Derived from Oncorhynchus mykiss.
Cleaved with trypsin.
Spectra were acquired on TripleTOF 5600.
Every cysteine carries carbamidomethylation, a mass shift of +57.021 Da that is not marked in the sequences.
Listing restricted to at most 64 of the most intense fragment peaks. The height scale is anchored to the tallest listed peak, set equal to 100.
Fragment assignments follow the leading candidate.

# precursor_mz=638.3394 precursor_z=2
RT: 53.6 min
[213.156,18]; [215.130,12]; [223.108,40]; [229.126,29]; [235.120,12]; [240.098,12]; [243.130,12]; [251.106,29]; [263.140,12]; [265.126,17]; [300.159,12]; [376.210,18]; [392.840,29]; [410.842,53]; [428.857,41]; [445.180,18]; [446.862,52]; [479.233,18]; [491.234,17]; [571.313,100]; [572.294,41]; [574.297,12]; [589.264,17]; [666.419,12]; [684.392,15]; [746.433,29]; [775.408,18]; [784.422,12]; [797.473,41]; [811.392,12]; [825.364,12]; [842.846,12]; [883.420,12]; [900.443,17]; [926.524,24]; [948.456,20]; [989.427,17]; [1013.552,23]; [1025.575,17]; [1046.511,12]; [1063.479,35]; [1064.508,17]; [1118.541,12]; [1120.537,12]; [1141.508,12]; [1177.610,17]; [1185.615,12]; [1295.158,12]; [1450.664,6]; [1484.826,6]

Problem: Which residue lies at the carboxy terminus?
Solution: It is lysine (K).

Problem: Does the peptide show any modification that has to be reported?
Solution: No modifications to list.

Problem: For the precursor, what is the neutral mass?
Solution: 1274.664 Da, where the mass equals 2 times (m/z − 1.00728).

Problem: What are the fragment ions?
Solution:
m/z 223.108: a(2)+
m/z 251.106: b(2)+
m/z 571.313: y(5)+
m/z 574.297: b(5)-H2O+
m/z 684.392: y(6)+
m/z 784.422: b(7)-H2O+
m/z 797.473: y(7)+
m/z 926.524: y(8)+
m/z 1025.575: y(9)+

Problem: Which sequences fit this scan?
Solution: SYVELLPPTEK
Chance of being right: 90%

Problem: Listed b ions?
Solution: b2.

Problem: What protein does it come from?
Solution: Sorbin and SH3 domain-containing protein 1 (GSONMT00064459001, A0A060W934), residues 1055 to 1065; number of other genes with the same peptide: 2.

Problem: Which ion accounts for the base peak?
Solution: m/z 571.313 represents y(5)+, namely the last 5 residues (PPTEK), charge 1+.

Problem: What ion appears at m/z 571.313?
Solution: The ion at m/z 571.313 is y(5)+, corresponding to the last 5 residues (PPTEK), charge 1+.